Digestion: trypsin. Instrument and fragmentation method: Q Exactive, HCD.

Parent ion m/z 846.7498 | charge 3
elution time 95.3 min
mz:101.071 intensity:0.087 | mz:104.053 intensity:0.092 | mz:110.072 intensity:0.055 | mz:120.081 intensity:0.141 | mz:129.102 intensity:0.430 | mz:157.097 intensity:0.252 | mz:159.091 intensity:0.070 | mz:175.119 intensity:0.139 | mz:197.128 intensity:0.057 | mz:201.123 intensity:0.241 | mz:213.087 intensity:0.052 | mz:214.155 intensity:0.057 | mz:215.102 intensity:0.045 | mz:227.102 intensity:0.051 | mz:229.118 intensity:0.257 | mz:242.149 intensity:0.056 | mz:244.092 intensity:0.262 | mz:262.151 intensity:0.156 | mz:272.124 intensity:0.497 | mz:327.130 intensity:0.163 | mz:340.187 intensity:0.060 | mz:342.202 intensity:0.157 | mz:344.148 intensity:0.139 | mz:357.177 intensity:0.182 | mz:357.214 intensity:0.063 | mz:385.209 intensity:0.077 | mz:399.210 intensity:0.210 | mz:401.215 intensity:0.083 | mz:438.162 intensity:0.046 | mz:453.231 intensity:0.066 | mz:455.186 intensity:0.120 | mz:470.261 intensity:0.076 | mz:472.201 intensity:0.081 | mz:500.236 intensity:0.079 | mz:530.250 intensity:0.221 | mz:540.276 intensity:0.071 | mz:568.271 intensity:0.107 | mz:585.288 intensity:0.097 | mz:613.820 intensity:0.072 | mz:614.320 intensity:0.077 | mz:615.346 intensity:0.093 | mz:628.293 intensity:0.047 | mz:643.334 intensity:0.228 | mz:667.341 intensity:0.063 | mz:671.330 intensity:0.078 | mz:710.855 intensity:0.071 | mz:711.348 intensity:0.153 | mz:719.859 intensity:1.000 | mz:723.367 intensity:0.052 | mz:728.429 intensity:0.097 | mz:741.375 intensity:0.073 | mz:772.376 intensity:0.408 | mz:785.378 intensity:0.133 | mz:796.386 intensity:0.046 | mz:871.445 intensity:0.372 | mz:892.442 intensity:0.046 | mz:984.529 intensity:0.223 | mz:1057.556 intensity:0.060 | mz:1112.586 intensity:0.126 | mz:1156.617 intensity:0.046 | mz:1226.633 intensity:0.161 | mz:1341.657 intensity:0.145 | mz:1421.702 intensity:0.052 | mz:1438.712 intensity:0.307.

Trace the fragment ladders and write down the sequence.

The precursor sits at m/z 846.7498 with charge 3+, so the neutral mass is 2537.228 Da.

The y series goes from the C-terminus, and its starting value is water plus a proton (19.018):
y1 175.119: +156.101 = R
y2 262.151: +87.032 = S
y3 399.210: +137.059 = H
y4 530.250: +131.040 = M
y5 643.334: +113.084 = L/I
y6 772.376: +129.042 = E
y7 871.445: +99.069 = V
y8 984.529: +113.084 = L/I
y9 1112.586: +128.057 = Q
y10 1226.633: +114.047 = N
y11 1341.657: +115.024 = tentatively D
y12 1438.712: +97.055 = P
From the final y ion to the whole peptide (MH+): 1099.52 = an unassigned stretch

Start at 1.007 (a proton) and follow the b series from the N-terminus:
b(n) 157.097: +156.090 = a gap that could be R, or G + V
b(n) 272.124: +115.027 = D
b(n) 385.209: +113.085 = L/I
b(n) 500.236: +115.027 = D
b(n) 628.293: +128.057 = Q
b(n) 741.375: +113.082 = L/I

The complement of y 1438.712 lies 359.16 from b 741.375: an unassigned stretch

So far the sequence reads [156.090]DLDQL[359.16]P[115.024]NQLVELMHSR, with masses in place of the unread parts. I and L are not distinguished.

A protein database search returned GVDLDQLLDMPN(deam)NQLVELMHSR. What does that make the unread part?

156.090: GV, 156.090 by calculation
359.16: LDM, 359.151 by calculation
115.024: N(deam), 115.027 by calculation
Calculated mass 2537.225 Da; observed 2537.228 Da.

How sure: 95%
Peaks accounted for:
y1	175.119
y2	262.151
y3	399.210
y4	530.250
y5	643.334
y6	772.376
y7	871.445
y8	984.529
y9	1112.586
y10	1226.633
y10^2+	613.820
y11	1341.657
y11^2+	671.330
y12	1438.712
y12^2+	719.859
y13^2+	785.378
b2	157.097
b3	272.124
b4	385.209
b5	500.236
b6	628.293
b7	741.375
y12-H2O^2+	710.855
y12-NH3^2+	711.348
b7-H2O	723.367
a2	129.102
a4	357.214
internal-DL-CO	201.123
internal-PN(deam)	213.087
internal-QL-CO	214.155
internal-VD	215.102
internal-DL	229.118
internal-QL	242.149
internal-DQ	244.092
internal-PN(deam)N	327.130
internal-LLD	342.202
internal-DLD	344.148
internal-LDQ	357.177
internal-PN(deam)NQ	455.186
internal-LDQL	470.261
internal-DLDQ	472.201
internal-PN(deam)NQL	568.271
internal-PN(deam)NQLV	667.341
Imm-Q	101.071
Imm-M	104.053
Imm-H	110.072
y10^2+ iso1	614.320